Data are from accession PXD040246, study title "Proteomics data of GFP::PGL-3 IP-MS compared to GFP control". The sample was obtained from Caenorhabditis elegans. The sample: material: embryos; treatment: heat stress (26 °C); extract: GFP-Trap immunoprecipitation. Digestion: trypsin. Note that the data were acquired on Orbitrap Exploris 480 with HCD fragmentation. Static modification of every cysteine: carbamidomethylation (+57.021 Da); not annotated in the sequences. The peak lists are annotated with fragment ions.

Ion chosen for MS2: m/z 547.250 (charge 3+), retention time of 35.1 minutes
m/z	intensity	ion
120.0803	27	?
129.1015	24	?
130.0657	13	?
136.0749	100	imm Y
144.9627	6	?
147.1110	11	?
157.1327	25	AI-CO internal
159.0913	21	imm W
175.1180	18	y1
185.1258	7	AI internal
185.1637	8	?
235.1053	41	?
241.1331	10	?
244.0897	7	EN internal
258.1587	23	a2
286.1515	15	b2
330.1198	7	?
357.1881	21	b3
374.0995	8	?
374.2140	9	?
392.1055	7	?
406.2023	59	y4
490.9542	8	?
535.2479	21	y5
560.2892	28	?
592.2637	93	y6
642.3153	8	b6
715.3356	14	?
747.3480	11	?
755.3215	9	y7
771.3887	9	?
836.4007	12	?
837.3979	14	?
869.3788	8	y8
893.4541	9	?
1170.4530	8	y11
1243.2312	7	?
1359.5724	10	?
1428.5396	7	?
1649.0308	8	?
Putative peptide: WVAIGDENYGEGSSR
Assignment confidence: 99%
Could also be: none in contention
Molecular formula: C70H102N20O26
Calculated monoisotopic mass: 1638.7274 Da
Source protein: Probable aconitate hydratase, mitochondrial (aco-2, P34455)
Residues: 651-665
Taxon: Caenorhabditis elegans